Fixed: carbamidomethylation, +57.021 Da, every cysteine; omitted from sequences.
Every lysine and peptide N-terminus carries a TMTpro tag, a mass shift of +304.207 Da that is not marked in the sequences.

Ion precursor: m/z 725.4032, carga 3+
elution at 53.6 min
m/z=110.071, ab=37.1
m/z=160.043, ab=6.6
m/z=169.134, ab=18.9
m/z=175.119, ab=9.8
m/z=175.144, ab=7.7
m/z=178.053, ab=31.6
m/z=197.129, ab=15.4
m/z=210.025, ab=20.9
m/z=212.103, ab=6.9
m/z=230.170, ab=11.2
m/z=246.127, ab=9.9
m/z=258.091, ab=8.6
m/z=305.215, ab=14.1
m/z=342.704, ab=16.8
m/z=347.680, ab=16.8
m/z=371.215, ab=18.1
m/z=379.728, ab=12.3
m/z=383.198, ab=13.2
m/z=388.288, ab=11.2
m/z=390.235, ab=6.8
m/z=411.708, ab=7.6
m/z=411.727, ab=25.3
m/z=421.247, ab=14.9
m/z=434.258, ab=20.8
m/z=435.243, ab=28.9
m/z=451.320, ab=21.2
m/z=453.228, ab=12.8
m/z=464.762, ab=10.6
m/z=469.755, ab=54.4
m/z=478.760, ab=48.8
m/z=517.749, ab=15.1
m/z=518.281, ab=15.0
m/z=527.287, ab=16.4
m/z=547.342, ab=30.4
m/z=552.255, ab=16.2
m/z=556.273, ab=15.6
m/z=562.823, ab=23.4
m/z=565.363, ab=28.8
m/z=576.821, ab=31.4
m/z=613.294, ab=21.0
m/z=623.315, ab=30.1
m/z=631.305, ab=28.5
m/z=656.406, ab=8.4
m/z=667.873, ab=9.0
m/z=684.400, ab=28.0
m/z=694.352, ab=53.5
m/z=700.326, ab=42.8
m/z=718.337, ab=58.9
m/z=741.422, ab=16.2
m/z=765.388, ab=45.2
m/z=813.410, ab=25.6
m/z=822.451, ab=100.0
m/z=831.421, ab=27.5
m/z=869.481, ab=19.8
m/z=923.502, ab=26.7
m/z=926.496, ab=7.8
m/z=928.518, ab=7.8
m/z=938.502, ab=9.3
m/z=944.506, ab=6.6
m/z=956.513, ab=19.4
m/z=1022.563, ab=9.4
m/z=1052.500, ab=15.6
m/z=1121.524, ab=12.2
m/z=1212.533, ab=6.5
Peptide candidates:
* ELHGQSPVVTPCNK (0.99)
Intensity explained: 52% | Backbone bonds with an ion: 12 of 13 | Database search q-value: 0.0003 | Species: Mus musculus | Measured neutral mass: 2173.188 Da
What each peak is: Imm-H (110.071), int. PV-CO (169.134), int. PV (197.129), int. PC (258.091), whole tag (305.215), b3++ (342.704), b4++ (371.215), y4++ (411.727), b1+ (434.258), b5++ (435.243), y1+ (451.320), b6-H2O++ (469.755), b6++ (478.760), b7-H2O++ (518.281), b7++ (527.287), b2+ (547.342), y2+ (565.363), b8++ (576.821), a3+ (656.406), b10-H2O++ (667.873), b3+ (684.400), b4+ (741.422), y4+ (822.451), b5+ (869.481), y5+ (923.502), a6+ (928.518), b6-H2O+ (938.502), b6+ (956.513), y6+ (1022.563)

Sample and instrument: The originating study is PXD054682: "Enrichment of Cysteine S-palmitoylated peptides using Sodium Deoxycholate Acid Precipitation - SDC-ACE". Organisms in this study: Acyrthosiphon pisum and Mus musculus. The sample: material: tissue membrane protein fraction (pooled TMT mix of six tissues); tmt channels: kidney, heart, brain, liver, brown adipose tissue, white adipose tissue (2 replicates each), tissue mixture; extract: SDC-ACE enriched de-palmitoylated peptides; method: TMTpro labelling, high pH RP fractionation, Orbitrap Exploris 480, HCD; fraction: high pH fraction 05. The proteins had been digested by trypsin. Fragmented by HCD.